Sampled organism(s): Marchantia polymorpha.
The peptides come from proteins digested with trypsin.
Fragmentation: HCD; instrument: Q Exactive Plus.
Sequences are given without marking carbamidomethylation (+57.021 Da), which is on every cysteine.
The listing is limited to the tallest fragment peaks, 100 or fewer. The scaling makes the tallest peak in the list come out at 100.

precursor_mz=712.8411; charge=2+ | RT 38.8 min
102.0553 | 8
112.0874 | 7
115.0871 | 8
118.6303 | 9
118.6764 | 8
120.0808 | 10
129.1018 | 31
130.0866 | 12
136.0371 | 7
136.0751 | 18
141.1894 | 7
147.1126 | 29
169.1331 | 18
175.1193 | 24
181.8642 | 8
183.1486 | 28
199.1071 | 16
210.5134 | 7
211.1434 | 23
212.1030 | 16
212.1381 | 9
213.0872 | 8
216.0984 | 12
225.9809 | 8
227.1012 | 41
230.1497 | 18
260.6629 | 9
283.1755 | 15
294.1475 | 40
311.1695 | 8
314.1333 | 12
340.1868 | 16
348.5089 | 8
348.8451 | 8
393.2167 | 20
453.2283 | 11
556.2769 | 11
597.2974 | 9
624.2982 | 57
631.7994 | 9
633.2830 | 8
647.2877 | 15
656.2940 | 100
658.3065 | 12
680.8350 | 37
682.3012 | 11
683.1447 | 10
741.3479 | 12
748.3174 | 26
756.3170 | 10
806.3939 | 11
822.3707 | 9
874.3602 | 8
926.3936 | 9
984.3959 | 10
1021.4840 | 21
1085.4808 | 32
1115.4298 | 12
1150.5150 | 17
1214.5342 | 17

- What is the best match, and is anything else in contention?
  LPESQENAYVM(ox)K [99%]

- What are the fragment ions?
  147.1126 (y1); 294.1475 (y2); 393.2167 (y3); 556.2769 (y4); 741.3479 (y6); 1085.4808 (y9); 1214.5342 (y10); 656.2940 (y11++); 211.1434 (b2); 340.1868 (b3); 129.1018 (y1-H2O); 130.0866 (y1-NH3); 230.1497 (y2-CH4SO); 624.2982 (y11-CH4SO++); 647.2877 (y11-H2O++); 183.1486 (a2); 680.8350 (precursor-CH4SO++); 314.1333 (int(PES)); 102.0553 (imm(E)); 136.0751 (imm(Y))

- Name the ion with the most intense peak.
  The annotation at m/z 656.2940 is y11++, which stands for the last 11 residues (PESQENAYVMK), charge 2+.

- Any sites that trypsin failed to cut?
  No, none.

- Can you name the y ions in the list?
  y1, y2, y3, y4, y6, y9, y10 and y11.

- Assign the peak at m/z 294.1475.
  The ion y2 accounts for m/z 294.1475: the last 2 residues (MK), charge 1+.